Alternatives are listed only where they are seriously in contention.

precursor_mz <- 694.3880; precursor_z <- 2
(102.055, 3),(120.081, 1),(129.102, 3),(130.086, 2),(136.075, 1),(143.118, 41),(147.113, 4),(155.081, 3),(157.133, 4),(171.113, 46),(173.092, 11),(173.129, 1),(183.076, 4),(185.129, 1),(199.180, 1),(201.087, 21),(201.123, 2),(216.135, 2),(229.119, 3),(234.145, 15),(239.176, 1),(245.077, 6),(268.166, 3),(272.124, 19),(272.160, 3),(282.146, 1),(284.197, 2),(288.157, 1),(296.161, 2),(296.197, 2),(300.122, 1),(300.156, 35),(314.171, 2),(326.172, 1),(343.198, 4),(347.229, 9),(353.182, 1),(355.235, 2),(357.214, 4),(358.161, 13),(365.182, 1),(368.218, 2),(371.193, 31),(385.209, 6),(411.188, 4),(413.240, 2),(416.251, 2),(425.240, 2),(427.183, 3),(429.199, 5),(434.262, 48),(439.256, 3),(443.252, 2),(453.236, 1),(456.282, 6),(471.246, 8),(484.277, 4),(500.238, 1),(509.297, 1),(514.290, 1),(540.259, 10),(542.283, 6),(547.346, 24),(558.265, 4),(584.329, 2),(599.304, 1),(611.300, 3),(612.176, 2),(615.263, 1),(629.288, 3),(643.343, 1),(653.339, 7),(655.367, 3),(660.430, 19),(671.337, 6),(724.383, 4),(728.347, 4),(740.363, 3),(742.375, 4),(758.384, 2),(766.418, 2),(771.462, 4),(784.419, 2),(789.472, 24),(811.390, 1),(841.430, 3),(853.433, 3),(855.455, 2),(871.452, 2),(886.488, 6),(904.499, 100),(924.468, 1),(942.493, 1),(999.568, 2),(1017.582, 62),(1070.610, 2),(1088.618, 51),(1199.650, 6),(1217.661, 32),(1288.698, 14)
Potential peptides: {"VAEAIDELISLSK": "99%"}
PTMs: none
Formula: C61H106N14O22
Calculated mass: 1386.7606 Da
Matched intensity: 86%
Species: Pisum sativum
Observed mass: 1386.761 Da
Ions assigned: 904.499 y8+; 1017.582 y9+; 1088.618 y10+; 434.262 y4+; 171.113 b2+; 143.118 a2+; 300.156 b3+; 1217.661 y11+; 371.193 b4+; 789.472 y7+; 547.346 y5+; 201.087 internal AE; 272.124 internal AEA; 660.430 y6+; 234.145 y2+; 1288.698 y12+; 358.161 internal IDE; 173.092 internal AE-CO; 347.229 y3+; 471.246 internal IDEL; 385.209 internal AEAI; 1199.650 y11-H2O+; 245.077 internal DE; 456.282 a5+; 886.488 y8-H2O+; 429.199 internal EAID; 183.076 internal AE-H2O; 157.133 internal AI-CO; 343.198 a4+; 728.347 b7+; 147.113 y1+; 484.277 b5+; 771.462 y7-H2O+; 129.102 y1-H2O+; 229.119 internal ID; 272.160 a3+; 841.430 b8+; 102.055 imm. E; 216.135 y2-H2O+; 999.568 y9-H2O+; 201.123 internal IS; 1070.610 y10-H2O+; 314.171 internal EAI; 443.252 internal ELIS; 296.161 internal EAI-H2O; 416.251 y4-H2O+; 130.086 y1-NH3+; 282.146 b3-H2O+; 599.304 b6+; 509.297 y9++; 173.129 internal IS-CO; 353.182 b4-H2O+; 185.129 internal AI; 288.157 internal SLS

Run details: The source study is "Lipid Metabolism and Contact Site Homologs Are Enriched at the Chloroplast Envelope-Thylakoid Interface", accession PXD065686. The sample was taken from Lathyrus oleraceus. Sample details: material: chloroplast membrane fraction; extract: sucrose gradient membrane fraction, in-gel tryptic digest. The digest was prepared with trypsin. Source instrument: Orbitrap Eclipse.